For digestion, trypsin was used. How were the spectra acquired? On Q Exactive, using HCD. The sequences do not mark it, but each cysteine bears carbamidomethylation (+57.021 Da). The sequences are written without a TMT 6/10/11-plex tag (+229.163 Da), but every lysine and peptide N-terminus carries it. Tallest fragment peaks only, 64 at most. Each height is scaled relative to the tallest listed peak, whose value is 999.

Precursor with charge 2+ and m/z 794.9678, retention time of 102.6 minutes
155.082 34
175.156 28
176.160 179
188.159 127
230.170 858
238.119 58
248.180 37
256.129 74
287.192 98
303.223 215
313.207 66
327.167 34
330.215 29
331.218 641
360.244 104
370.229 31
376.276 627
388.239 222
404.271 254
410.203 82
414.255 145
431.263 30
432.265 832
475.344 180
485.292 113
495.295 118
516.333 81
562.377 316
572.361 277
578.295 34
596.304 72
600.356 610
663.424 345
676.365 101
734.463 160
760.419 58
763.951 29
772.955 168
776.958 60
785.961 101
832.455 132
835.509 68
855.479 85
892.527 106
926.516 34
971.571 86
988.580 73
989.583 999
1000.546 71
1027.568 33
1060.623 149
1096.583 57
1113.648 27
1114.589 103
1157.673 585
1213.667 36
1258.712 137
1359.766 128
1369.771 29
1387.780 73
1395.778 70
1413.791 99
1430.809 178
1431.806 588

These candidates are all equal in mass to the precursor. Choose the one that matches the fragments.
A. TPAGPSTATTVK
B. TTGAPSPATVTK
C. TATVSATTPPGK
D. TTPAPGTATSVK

D; TTPAPGTATSVK. Matched b and y ions stand at 6 for A, 6 for B, 4 for C and 20 for D.

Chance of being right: 0.99
Labelled peaks:
155.082,int. PG
230.170,tag ion
238.119,int. PGT-H2O
256.129,int. PGT
303.223,a1
327.167,int. APGT
331.218,b1
376.276,y1
404.271,a2
414.255,b2-H2O
432.265,b2
475.344,y2
495.295,y8++
562.377,y3
572.361,a4
600.356,b4
663.424,y4
734.463,y5
785.961,parent-H2O++
835.509,y6
855.479,b7
892.527,y7
926.516,b8
971.571,y8-H2O
989.583,y8
1027.568,b9
1060.623,y9
1096.583,b10-H2O
1114.589,b10
1157.673,y10
1213.667,b11
1258.712,y11